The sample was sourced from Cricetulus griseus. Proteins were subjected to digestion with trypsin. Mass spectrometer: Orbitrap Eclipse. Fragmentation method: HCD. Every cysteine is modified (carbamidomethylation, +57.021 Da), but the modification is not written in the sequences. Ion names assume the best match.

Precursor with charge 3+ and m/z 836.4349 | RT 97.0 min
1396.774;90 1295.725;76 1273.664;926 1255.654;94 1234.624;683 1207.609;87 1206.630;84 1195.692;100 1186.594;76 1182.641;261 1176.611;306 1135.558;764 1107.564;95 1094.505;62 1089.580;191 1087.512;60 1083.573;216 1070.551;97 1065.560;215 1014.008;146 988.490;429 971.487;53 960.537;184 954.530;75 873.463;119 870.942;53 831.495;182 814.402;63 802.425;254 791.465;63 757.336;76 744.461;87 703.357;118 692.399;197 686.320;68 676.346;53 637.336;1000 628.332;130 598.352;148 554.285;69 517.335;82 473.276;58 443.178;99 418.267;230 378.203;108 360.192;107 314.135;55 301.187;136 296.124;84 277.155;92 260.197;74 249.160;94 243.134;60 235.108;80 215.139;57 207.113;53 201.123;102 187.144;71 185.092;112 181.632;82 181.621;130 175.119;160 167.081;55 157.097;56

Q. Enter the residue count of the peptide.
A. The peptide is 23 residues long.

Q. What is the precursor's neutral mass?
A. It comes to 2506.283 Da, via (m/z − 1.00728) × 3.

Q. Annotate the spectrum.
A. 260.197 -> y2 +LK; 418.267 -> y4 +GT; 517.335 -> y5 +V; 744.461 -> y7 +NL; 831.495 -> y8 +S; 960.537 -> y9 +E; 1089.580 -> y10 +E; 1176.611 -> y11 +S; 1273.664 -> y12 +P; 637.336 -> y12^2; 235.108 -> b2 +AY; 703.357 -> b6; 802.425 -> b7 +V; 873.463 -> b8 +A; 988.490 -> b9 +D; 1135.558 -> b10 +F; 1234.624 -> b11 +V; 201.123 -> y4-NH3^2; 1255.654 -> y12-H2O; 628.332 -> y12-H2O^2; 207.113 -> a2; 1107.564 -> a10; 1206.630 -> a11; 157.097 -> int. VG; 167.081 -> int. PS-H2O; 185.092 -> int. PS; 187.144 -> int. TL-CO; 215.139 -> int. TL; 249.160 -> int. YL-CO; 277.155 -> int. YL; 296.124 -> int. PSE-H2O; 314.135 -> int. PSE; 443.178 -> int. PSEE

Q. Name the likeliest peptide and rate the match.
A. AYLFAHVADFVPSEESNLVGTLK
Certainty: 99%